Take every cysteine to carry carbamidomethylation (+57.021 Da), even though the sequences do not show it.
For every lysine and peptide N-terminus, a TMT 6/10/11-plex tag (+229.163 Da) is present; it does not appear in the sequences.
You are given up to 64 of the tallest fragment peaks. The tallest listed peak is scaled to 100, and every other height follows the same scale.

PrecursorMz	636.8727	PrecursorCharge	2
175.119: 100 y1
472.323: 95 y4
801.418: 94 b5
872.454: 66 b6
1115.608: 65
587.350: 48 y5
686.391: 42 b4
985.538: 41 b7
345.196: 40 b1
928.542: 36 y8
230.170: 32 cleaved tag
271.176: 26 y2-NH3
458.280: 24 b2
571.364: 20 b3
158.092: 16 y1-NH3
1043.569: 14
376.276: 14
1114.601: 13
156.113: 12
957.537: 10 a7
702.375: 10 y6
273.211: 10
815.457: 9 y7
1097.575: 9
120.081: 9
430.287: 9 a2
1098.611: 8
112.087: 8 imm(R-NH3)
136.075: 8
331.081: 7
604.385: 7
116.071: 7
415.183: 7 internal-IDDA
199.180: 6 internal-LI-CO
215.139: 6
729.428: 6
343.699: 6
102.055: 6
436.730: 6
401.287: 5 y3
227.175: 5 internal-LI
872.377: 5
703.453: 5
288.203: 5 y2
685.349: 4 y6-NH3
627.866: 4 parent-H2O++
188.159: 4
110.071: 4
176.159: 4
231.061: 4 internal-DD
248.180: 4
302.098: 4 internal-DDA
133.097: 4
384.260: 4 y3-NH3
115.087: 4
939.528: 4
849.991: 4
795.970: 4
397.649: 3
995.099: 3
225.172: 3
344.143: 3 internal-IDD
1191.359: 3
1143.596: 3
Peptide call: DLIDDALLR
Certainty: near certain
Mods: only the fixed ones
Chemical formula: C53[13C]4H98N13[15N]O18
Calculated mass: 1271.7288 Da
Error: +1.6 ppm
Protein match: Vesicle-fusing ATPase (NEMVEDRAFT_v1g171134, A7SJ74)
Order taken from the database: none

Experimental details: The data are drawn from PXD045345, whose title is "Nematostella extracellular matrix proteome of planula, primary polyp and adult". Sample: Nematostella vectensis. Sample details: material: decellularized mesoglea (extracellular matrix). Digestion: trypsin. Instrument used: Q Exactive.